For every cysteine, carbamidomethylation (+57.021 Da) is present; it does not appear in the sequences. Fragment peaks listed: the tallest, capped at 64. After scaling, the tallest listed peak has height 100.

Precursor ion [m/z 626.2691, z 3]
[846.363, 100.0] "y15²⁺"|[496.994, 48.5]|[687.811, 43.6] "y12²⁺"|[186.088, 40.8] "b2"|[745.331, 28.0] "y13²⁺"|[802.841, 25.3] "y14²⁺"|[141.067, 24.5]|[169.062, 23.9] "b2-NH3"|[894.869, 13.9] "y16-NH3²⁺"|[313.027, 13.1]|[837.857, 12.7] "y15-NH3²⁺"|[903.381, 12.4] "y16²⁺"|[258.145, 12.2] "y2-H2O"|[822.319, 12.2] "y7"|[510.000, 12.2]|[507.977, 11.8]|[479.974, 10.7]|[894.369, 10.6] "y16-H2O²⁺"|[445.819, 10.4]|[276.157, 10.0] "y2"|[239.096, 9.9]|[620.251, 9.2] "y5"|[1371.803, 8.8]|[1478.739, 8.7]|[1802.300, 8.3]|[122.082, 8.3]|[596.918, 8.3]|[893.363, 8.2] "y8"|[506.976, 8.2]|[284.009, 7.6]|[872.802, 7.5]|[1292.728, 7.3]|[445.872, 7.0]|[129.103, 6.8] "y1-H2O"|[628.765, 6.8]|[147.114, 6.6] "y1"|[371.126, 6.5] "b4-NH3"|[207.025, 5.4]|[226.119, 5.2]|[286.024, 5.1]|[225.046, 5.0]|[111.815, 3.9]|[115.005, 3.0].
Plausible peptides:
#1 ANSDDERPVASDNDDEK (99%)
PTMs: none
Formula: C72H113N23O36
Theoretical neutral mass: 1875.7719 Da
Mass error: +7.2 ppm
Explained intensity: 60%
Backbone bonds with an ion: 10 of 16
Protein's organism: Homo sapiens
Residues the ladder does not order: E6-V9, S11-D12, N13-D15

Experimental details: The material is from Homo sapiens. The enzyme used for digestion was trypsin. Spectra were acquired by HCD fragmentation.